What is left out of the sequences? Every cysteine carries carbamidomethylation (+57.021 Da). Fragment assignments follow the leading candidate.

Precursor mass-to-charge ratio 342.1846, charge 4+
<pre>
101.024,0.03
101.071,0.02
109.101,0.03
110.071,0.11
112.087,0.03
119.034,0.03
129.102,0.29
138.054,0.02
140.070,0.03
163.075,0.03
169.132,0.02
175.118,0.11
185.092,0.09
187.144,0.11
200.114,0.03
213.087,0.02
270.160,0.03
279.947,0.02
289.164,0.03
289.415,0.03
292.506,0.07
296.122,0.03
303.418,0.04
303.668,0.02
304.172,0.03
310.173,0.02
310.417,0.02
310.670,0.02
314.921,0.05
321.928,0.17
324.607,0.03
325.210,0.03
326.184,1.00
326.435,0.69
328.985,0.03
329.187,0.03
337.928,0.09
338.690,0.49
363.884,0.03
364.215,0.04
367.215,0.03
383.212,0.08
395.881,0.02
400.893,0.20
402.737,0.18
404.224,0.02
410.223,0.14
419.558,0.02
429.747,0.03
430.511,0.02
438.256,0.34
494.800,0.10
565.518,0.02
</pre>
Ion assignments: 175.118 [y_1]; 383.212 [y_3]; 270.160 [y_4^2]; 338.690 [y_5^2]; 402.737 [y_6^2]; 438.256 [y_7^2]; 292.506 [y_7^3]; 494.800 [y_8^2]; 363.884 [y_9^3]; 429.747 [y_7-NH3^2]; 213.087 [b_2-CH4SO]; 326.184 [precursor-CH4SO^4]; 337.928 [precursor-NH3^4]; 110.071 [H immonium]; 112.087 [R-NH3 immonium]; 326.435 [precursor-CH4SO^4 isotope]; 364.215 [y_9^3 isotope]
Proposed peptides:
* M[+15.9949]ETIAKHRHAR: 99%
Modified residues: oxidation on M1 | Molecular formula: C56H96N22O16S | Theoretical neutral mass: 1364.7095 Da | Precursor mass error: -0.2 ppm | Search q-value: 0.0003 | Observed mass: 1364.709 Da

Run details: Conditions of this sample: method: data-dependent acquisition. For digestion, trypsin was used. Ions fragmented via HCD.